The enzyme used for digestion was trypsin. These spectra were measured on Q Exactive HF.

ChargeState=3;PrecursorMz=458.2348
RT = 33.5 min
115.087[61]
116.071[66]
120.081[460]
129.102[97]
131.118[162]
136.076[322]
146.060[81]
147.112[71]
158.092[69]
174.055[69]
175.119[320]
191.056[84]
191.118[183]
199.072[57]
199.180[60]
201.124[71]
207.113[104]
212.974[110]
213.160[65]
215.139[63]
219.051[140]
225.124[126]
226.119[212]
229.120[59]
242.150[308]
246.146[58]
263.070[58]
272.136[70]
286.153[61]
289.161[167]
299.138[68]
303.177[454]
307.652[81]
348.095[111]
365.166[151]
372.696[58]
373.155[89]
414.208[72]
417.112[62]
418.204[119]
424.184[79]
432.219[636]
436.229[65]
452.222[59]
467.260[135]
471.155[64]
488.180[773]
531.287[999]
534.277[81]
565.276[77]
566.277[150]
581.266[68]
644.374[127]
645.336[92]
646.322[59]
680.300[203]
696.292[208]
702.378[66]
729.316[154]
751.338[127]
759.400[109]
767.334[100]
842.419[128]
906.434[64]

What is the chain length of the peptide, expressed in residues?
11 residues in total.

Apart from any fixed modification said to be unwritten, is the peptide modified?
Yes, the peptide is modified: oxidation on M5.

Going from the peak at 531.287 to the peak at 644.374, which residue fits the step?
The spacing of 113.087 matches leucine or isoleucine (L/I), whose residue mass is 113.084.

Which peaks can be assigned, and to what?
175.119 y1
303.177 y2
432.219 y3
531.287 y4
644.374 y5
759.400 y6
906.434 y7
566.277 y9++
242.150 b2
467.260 b4
729.316 b6
158.092 y1-NH3
286.153 y2-NH3
414.208 y3-H2O
534.277 y9-CH4SO++
225.124 b2-NH3
213.160 internal-LV
226.119 internal-QP
263.070 internal-M[Oxidation]D
373.155 internal-PQM[Oxidation]
488.180 internal-PQM[Oxidation]D

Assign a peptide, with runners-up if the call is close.
IQPQM[Oxidation]DLVEQR 0.99

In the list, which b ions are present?
b2, b4 and b6.